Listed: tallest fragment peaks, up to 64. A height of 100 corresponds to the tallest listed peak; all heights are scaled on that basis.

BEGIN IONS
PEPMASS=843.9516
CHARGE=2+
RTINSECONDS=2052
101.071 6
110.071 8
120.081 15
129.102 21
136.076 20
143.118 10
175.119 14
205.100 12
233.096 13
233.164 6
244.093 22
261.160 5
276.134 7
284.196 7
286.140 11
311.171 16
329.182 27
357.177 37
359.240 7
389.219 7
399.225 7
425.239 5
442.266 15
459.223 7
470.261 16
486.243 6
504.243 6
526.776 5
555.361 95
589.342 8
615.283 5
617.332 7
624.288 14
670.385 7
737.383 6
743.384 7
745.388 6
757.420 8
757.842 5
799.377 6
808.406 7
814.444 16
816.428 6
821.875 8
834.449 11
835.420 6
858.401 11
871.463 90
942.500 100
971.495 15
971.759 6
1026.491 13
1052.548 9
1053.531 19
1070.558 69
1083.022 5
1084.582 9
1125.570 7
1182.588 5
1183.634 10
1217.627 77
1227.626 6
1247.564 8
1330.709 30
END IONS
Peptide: ADGILFQAGGSDPVALR - high, 90%
Molecular formula: C74H119N21O24
Error: +8.9 ppm
Explained intensity: 72%
Cleavages seen: 12 of 16
Protein match: AMP-dependent synthetase and ligase (Amuc_1720, B2UMI2)
Protein positions: 61-77
Taxon: Akkermansia muciniphila
Order not shown by the fragments: A1-G3, P13-V14, A15-L16
Matched peaks: 175.119 y(1) | 359.240 y(3) | 555.361 y(5) | 670.385 y(6) | 757.420 y(7) | 814.444 y(8) | 871.463 y(9) | 942.500 y(10) | 1070.558 y(11) | 1217.627 y(12) | 1330.709 y(13) | 244.093 b(3) | 357.177 b(4) | 470.261 b(5) | 617.332 b(6) | 745.388 b(7) | 816.428 b(8) | 1052.548 y(11)-H2O | 1053.531 y(11)-NH3 | 526.776 y(11)-H2O++ | 329.182 a(4) | 442.266 a(5) | 233.164 int. LF-CO | 261.160 int. LF | 276.134 int. FQ | 284.196 int. GIL | 286.140 int. DGI | 389.219 int. LFQ | 399.225 int. DGIL | 101.071 Q immonium | 120.081 F immonium

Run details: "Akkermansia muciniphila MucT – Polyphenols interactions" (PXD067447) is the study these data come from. Material from Akkermansia muciniphila ATCC BAA-835 was analysed. Sample details: strain: MucT (ATCC BAA-835); material: cells; medium: basal medium; treatment: vehicle control; time: 12 h. Digest: trypsin. The mass spectrometer used was Orbitrap Exploris 480, with HCD as the fragmentation method.